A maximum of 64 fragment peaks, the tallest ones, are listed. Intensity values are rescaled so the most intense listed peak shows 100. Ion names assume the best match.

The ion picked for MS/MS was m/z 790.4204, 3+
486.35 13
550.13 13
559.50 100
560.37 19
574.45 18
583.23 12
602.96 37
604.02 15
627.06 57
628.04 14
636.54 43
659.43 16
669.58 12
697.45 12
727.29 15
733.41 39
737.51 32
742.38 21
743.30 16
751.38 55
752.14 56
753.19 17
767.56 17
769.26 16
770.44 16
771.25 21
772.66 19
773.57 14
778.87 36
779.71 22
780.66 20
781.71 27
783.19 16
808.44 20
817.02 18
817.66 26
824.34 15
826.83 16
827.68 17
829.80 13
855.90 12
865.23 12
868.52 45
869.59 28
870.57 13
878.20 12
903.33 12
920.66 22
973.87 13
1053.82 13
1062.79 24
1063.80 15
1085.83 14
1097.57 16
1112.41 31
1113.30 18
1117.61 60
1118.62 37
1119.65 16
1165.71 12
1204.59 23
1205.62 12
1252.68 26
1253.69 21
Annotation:
y6 659.43
y10 1117.61
y10²⁺ 559.50
y11 1204.59
y11²⁺ 602.96
y14²⁺ 751.38
y15²⁺ 817.02
y20³⁺ 733.41
b7 737.51
b8 868.52
b11 1165.71
b12 1252.68
b12²⁺ 627.06
b16²⁺ 855.90
b17²⁺ 920.66
b20²⁺ 1062.79
b21²⁺ 1112.41
b8 M+1 869.59
y10 M+1 1118.62
y11 M+1 1205.62
b12 M+1 1253.69
Candidates, best first: {"GDPIKILMPSLSPTMEEGNIVK": 0.90}
Mods: none; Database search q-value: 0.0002; Protein: Pyruvate dehydrogenase protein X component, mitochondrial (PDHX, O00330); Taxon: Homo sapiens; Measured neutral mass: 2368.239 Da

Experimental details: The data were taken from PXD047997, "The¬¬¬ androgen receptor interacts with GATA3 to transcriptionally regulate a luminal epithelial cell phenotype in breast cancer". Sample: Homo sapiens. Recorded for this sample: material: breast cancer cell line chromatin; extract: chromatin immunoprecipitation (RIME). For digestion, trypsin was used. The instrument in this experiment was LTQ Orbitrap Velos; ions were fragmented by CID. Fragments were measured at unit resolution, so match them within 0.5 m/z.